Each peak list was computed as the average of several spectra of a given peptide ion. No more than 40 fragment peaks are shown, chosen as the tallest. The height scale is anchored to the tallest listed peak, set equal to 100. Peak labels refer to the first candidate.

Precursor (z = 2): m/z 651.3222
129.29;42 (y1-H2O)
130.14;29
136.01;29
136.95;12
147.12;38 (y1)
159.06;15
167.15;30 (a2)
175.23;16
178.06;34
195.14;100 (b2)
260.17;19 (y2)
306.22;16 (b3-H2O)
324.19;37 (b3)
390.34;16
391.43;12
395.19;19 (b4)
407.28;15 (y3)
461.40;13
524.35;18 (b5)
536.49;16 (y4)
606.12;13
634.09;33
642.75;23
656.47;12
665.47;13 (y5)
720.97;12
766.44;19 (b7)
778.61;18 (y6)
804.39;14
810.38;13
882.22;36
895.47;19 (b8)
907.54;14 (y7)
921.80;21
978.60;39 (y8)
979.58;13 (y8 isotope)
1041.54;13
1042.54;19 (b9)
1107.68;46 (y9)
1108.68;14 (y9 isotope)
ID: GHEAEIQ[+0.9840]EFLK (confident, 99%)
Modifications: deamidation on Q7
Chemical formula: C58H88N14O20
Theoretical neutral mass: 1300.6299 Da
Share of listed intensity explained: 61%
Backbone bonds with an ion: 9 of 10

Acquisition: Derived from Zea mays. How were the ions fragmented? By HCD. MS2 resolution: low (0.5 m/z tolerance).